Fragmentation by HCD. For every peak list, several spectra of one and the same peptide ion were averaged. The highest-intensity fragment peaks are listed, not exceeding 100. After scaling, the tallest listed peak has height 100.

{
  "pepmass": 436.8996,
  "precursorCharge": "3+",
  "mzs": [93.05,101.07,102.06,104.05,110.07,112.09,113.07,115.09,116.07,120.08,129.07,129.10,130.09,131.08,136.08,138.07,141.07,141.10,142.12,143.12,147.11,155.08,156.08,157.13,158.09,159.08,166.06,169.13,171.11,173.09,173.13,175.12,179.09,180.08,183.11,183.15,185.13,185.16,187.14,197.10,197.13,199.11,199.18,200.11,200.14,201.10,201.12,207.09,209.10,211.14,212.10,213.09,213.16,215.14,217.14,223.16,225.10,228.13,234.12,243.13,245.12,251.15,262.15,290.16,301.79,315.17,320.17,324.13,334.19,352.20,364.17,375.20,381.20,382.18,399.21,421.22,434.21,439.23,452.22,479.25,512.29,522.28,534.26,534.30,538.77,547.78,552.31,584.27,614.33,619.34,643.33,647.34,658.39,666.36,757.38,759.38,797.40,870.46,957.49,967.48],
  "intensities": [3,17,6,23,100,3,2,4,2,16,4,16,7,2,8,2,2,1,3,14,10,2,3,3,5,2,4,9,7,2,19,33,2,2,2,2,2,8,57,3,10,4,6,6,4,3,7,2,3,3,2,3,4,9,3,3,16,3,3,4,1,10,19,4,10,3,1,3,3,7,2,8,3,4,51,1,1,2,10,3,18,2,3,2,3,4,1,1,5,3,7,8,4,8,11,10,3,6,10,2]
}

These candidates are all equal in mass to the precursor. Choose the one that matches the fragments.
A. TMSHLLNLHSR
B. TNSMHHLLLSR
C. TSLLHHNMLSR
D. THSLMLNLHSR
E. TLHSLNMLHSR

Option E. The number of matched b and y ions is 6 for A, 2 for B, 4 for C, 8 for D and 17 for E.

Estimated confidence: 0.99
Interpreted peaks: [(104.05, "imm. M"), (110.07, "imm. H"), (112.09, "imm. R-NH3"), (158.09, "y(1)-NH3"), (173.13, "int. SL-CO"), (175.12, "y(1)"), (183.11, "int. SL-H2O"), (187.14, "a(2)"), (197.10, "int. HS-CO"), (197.13, "b(2)-H2O"), (200.11, "y(3)++"), (200.14, "int. LN-CO"), (201.12, "int. SL"), (207.09, "int. HS-H2O"), (215.14, "b(2)"), (223.16, "int. LH-CO"), (225.10, "int. HS"), (228.13, "int. LN"), (245.12, "y(2)-NH3"), (251.15, "int. LH"), (262.15, "y(2)"), (315.17, "int. SLN"), (334.19, "b(3)-H2O"), (352.20, "b(3)"), (381.20, "y(3)-H2O"), (382.18, "y(3)-NH3"), (399.21, "y(3)"), (421.22, "b(4)-H2O"), (439.23, "b(4)"), (452.22, "int. HSLN"), (479.25, "y(8)++"), (512.29, "y(4)"), (534.30, "b(5)-H2O"), (538.77, "y(9)-H2O++"), (547.78, "y(9)++"), (552.31, "b(5)"), (643.33, "y(5)"), (666.36, "b(6)"), (757.38, "y(6)"), (797.40, "b(7)"), (870.46, "y(7)"), (957.49, "y(8)")]